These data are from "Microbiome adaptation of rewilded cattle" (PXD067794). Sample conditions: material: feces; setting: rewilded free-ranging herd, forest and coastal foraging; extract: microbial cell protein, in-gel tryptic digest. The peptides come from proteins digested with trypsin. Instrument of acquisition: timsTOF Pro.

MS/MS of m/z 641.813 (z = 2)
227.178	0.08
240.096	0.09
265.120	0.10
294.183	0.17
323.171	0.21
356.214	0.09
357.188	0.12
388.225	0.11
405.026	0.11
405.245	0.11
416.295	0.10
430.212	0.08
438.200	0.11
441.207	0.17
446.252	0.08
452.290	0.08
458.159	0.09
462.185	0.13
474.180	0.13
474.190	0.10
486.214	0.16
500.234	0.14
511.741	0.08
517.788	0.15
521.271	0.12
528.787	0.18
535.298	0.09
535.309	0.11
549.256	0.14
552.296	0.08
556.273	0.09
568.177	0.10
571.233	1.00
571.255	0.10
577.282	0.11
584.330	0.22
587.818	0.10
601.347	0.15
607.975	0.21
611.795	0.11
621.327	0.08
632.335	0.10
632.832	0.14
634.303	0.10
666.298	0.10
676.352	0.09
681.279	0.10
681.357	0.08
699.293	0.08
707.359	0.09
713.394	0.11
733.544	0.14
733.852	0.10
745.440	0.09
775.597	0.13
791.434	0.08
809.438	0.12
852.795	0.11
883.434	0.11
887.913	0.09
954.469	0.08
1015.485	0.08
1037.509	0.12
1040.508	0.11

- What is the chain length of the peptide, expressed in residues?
  Its length is 11 residues.

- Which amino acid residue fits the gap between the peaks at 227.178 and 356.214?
  The residue matching the gap of 129.036 is glutamate (E), residue mass 129.043.

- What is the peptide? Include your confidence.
  LLELDQPPQDD
Posterior probability: 0.99

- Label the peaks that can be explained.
  b2 227.178; internal QPP 323.171; b3 356.214; internal DQPP 438.200; y4 474.180; y5 571.233; b5 584.330; y6-H2O 681.279; y6 699.293; b7-H2O 791.434; b7 809.438

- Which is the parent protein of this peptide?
  Cathelicidin-1 (CATHL1, P22226), residues 57 to 67.

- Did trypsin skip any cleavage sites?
  It has none.